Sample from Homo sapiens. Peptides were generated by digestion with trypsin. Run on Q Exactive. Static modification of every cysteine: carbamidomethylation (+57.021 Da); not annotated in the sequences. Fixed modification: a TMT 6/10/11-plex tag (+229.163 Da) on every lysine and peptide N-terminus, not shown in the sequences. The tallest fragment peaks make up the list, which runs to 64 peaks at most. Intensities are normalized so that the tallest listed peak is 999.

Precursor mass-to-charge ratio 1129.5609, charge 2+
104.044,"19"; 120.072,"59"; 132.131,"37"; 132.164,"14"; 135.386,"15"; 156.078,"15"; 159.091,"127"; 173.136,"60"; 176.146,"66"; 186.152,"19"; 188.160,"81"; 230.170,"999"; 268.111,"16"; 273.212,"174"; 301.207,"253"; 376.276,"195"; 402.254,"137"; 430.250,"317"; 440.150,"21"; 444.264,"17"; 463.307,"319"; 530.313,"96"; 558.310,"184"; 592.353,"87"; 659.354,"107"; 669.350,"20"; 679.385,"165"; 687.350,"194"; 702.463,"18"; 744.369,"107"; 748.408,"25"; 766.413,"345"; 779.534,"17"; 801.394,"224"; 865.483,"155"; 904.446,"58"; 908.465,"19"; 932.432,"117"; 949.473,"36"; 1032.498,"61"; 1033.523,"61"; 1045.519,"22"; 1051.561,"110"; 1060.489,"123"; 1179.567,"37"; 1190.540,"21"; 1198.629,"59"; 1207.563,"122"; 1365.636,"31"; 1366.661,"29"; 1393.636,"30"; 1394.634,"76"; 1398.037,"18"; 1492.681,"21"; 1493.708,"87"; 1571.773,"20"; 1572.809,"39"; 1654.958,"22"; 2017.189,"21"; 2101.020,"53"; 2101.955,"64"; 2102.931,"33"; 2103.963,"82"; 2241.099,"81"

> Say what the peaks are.
ion	m/z
y1	376.276
y2	463.307
y3	592.353
y4	679.385
y5	766.413
y6	865.483
y7	1051.561
y8	1198.629
y12	1571.773
b1	301.207
b2	430.250
b3	558.310
b4	687.350
b5	744.369
b6	801.394
b7	932.432
b8	1060.489
b9	1207.563
b10	1393.636
y5-H2O	748.408
b9-NH3	1190.540
a1	273.212
a2	402.254
a3	530.313
a4	659.354
a8	1032.498
a9	1179.567
Imm-W	159.091
tag ion	230.170

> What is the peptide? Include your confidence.
AEQEGGMQFWVSSESK
Est. probability: 0.99